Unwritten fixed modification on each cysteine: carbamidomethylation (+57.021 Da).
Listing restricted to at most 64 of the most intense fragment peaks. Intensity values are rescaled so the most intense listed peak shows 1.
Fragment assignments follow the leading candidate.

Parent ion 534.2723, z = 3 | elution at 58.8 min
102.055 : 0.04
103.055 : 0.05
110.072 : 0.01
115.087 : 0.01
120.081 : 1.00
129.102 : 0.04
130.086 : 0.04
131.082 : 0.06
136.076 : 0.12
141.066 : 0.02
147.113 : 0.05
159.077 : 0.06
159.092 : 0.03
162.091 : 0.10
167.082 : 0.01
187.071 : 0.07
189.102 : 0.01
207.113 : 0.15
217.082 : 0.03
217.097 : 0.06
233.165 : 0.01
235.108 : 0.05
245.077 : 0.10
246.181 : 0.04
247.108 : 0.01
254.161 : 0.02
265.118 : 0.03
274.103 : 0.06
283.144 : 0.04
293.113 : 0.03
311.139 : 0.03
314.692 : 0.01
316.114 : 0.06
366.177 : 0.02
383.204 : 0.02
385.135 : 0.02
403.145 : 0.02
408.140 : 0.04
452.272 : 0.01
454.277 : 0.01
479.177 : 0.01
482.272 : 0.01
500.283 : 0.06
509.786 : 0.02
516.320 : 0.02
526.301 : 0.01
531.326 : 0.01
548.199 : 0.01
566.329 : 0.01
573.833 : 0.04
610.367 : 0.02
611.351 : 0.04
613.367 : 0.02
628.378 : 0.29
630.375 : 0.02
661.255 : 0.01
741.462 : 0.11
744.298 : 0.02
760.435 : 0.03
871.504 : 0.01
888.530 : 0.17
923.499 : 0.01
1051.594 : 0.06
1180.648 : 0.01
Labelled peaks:
147.113: y1
246.181: y2
531.326: y4
628.378: y5
314.692: y5++
741.462: y6
888.530: y7
1051.594: y8
526.301: y8++
235.108: b2
129.102: y1-H2O
130.086: y1-NH3
610.367: y5-H2O
611.351: y5-NH3
871.504: y7-NH3
217.097: b2-H2O
207.113: a2
131.082: int SA-CO
141.066: int SA-H2O
159.077: int SA
187.071: int AD
217.082: int DE-CO
245.077: int DE
254.161: int PR
265.118: int EY-CO
274.103: int SAD
283.144: int YF-CO
293.113: int EY
311.139: int YF
316.114: int ADE
383.204: int PRE
403.145: int SADE
408.140: int DEY
479.177: int ADEY
482.272: int PREV
102.055: immonium E
120.081: immonium F
136.076: immonium Y
Sequence: FSADEYFIPREVK
Match probability: 99%
Modifications: none; Chemical formula: C75H109N17O22; Precursor error: +1.1 ppm; Matched intensity: 83%; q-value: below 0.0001; Organism: Mus musculus; Measured neutral mass: 1599.795 Da; Order not fixed by the main ion series: F1-S2, A3-E5, R10-E11

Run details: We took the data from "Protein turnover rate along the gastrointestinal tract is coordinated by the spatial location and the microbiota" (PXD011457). Material from Mus musculus was analysed. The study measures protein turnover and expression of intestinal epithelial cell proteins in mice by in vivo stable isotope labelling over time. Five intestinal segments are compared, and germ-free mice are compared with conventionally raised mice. Conditions of this sample: fraction: SAX fraction pH 3. Digestion enzyme: trypsin. Tandem mass spectra were obtained by HCD.